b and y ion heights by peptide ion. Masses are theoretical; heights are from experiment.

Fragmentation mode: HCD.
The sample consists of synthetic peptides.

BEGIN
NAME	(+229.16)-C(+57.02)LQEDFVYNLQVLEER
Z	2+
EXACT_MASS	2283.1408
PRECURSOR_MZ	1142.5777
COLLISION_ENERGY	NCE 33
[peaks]
175.119	579 <y1>
304.162	699 <y2>
390.201	939 <b1>
433.204	110 <y3>
503.285	380 <b2>
546.288	200 <y4>
631.344	569 <b3>
645.357	170 <y5>
760.386	410 <b4>
773.415	240 <y6>
875.413	999 <b5>
886.499	150 <y7>
1000.542	200 <y8>
1022.481	500 <b6>
1121.550	430 <b7>
1163.605	360 <y9>
1409.742	350 <y11>
END

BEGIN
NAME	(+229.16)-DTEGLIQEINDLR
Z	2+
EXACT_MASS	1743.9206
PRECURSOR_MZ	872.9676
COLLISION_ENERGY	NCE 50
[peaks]
175.119	839 <y1>
288.203	999 <y2>
345.197	500 <b1>
403.230	20 <y3>
446.245	180 <b2>
517.273	10 <y4>
575.287	380 <b3>
630.357	30 <y5>
632.309	899 <b4>
745.393	450 <b5>
858.477	80 <b6>
986.536	20 <b7>
END

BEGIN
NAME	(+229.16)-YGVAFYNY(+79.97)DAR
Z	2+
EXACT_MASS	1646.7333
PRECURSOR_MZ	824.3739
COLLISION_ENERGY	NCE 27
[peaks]
175.119	150 <y1>
246.156	999 <y2>
361.183	10 <y3>
393.234	180 <b1>
450.255	100 <b2>
549.323	210 <b3>
604.213	20 <y4>
620.361	150 <b4>
718.256	30 <y5>
767.429	120 <b5>
881.319	90 <y6>
930.492	70 <b6>
1028.387	80 <y7>
1044.535	30 <b7>
1099.424	110 <y8>
1255.514	100 <y10>
1402.592	280 <b9>
1473.629	50 <b10>
END

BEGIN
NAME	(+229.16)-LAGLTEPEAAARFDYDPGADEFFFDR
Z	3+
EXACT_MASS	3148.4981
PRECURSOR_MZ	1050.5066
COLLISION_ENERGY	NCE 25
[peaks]
175.119	95 <y1>
343.254	48 <b1>
814.487	95 <b6>
836.449	143 <b14++>
860.394	95 <y6>
975.494	999 <b16++>
1145.563	95 <b20++>
1168.516	48 <y20++>
1200.532	619 <y10>
1488.200	48 <b25++>
END

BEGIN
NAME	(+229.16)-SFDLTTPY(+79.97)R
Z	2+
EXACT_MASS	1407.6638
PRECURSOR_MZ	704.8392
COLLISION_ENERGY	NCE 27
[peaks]
175.119	310 <y1>
317.202	160 <b1>
464.271	110 <b2>
515.201	290 <y3>
579.298	999 <b3>
616.249	170 <y4>
692.382	150 <b4>
717.297	140 <y5>
793.429	220 <b5>
830.381	639 <y6>
894.477	360 <b6>
945.408	90 <y7>
1092.476	80 <y8>
1234.559	110 <b8>
END